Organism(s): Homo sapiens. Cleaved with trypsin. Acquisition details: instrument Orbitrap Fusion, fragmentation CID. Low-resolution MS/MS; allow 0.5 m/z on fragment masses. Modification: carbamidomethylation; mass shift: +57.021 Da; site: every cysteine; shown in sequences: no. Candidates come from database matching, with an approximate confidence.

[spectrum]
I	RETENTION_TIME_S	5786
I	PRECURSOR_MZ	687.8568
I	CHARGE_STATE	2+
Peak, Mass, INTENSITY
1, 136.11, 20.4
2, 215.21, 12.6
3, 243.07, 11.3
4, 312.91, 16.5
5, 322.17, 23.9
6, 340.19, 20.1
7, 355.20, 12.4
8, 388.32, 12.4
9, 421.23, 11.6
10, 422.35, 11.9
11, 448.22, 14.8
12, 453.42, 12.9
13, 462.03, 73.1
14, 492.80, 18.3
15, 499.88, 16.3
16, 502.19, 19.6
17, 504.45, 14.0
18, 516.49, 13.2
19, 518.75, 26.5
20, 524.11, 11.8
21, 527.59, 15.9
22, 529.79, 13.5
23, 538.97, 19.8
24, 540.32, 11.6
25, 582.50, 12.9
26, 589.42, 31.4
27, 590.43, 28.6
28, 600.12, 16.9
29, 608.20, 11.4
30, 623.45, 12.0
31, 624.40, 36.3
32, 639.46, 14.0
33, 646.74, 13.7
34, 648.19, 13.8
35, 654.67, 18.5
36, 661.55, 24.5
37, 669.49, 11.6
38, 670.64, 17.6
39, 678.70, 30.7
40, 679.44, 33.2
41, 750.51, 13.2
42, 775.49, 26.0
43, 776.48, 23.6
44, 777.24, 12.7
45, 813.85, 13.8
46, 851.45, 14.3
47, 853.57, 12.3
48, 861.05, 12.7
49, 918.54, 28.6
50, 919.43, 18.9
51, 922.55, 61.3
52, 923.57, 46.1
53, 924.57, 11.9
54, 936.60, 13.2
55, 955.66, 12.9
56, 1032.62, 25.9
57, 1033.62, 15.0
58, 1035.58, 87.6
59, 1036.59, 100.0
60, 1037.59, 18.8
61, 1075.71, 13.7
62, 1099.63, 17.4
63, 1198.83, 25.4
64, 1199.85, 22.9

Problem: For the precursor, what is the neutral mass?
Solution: That works out to 1373.699 Da: (m/z − 1.00728) × 2.

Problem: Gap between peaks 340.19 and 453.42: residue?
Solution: The difference is 113.23, which corresponds to leucine or isoleucine (L/I), residue mass 113.08.

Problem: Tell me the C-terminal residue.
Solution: It is threonine (T).

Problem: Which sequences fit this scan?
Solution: LHGLPEQFLYGT
Assignment confidence: very strong, 98%

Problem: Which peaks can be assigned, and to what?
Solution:
340.19  y3
453.42  y4
421.23  b4
775.49  b7
922.55  b8
462.03  b8^2+
1035.58  b9
1198.83  b10
322.17  y3-18
678.70  p-18^2+
136.11  imm(Y)
923.57  b8 M+1
1199.85  b10 M+1